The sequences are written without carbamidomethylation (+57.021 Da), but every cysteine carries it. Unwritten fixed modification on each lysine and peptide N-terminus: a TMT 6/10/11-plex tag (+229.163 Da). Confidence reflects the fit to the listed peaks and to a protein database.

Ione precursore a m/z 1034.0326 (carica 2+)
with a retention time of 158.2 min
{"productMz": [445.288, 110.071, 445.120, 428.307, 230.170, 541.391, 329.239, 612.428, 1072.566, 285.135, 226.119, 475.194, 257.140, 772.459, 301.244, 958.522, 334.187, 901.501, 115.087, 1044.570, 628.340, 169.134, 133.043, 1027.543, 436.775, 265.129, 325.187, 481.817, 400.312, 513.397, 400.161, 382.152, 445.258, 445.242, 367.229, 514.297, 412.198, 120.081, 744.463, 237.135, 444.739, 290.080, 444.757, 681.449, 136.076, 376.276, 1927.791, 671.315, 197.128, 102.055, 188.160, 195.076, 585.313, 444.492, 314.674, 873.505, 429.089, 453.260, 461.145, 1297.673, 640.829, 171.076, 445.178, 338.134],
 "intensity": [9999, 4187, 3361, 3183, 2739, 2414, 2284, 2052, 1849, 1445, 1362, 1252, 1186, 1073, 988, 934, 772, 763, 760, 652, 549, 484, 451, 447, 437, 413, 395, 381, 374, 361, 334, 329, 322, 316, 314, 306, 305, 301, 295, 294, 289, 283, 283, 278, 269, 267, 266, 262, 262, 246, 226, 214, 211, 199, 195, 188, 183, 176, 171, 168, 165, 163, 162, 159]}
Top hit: VVIACEGNPQVPVHFDG
Confidence: 99%
Lower-ranked matches: none close
Modifications: only the fixed ones | Formula: C89[13C]4H144N23[15N]O27S | Calculated mass: 2066.0458 Da | Mass error: +2.3 ppm | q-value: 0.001 | Source protein: Ribonuclease 4 (RNASE4, P34096) | Position in protein: 131-147 | Protein's organism: Homo sapiens | Order taken from the database: P9-Q10, P12-V13, F15-G17
Peak identities: imm H at 110.071, b2 at 428.307, cleaved tag at 230.170, b3 at 541.391, b1 at 329.239, b4 at 612.428, b8 at 1072.566, internal-HF at 285.135, internal-PQ at 226.119, y4 at 475.194, internal-HF-CO at 257.140, b5 at 772.459, a1 at 301.244, b7 at 958.522, internal-PVH at 334.187, b6 at 901.501, a8 at 1044.570, internal-VP-CO at 169.134, imm C(cam) at 133.043, internal-PQV at 325.187, a2 at 400.312, a3 at 513.397, internal-HFD at 400.161, imm F at 120.081, a5 at 744.463, internal-VH at 237.135, internal-CE at 290.080, y6 at 671.315, internal-VP at 197.128, imm E at 102.055, a6 at 873.505, internal-CEGN at 461.145, b10 at 1297.673, y3 at 338.134

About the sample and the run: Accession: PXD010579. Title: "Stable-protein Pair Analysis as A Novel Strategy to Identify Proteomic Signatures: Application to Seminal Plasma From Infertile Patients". Material from Homo sapiens was analysed. The study sought seminal plasma proteome signatures of infertile men grouped by semen parameters (normozoospermic, asthenozoospermic, oligozoospermic, azoospermic; 4 each). It used TMT 10-plex quantification in two multiplex pools, each with 8 patient samples plus a pooled internal control, and analysed stable-protein pairs. The single deposited run is one multiplexed pool mixing several patient groups. Cell-free seminal plasma; reduction with TCEP, alkylation with IAA, acetone precipitation, trypsin digestion; TMT 10-plex labelling, C18 clean-up; nano-LC C18 320 min gradient on LTQ-Orbitrap Velos, positive mode, top-50 HCD MS2. Experimental condition: material: seminal plasma. Digestion protease: trypsin. Tandem mass spectra were obtained on LTQ Orbitrap Velos by means of HCD fragmentation.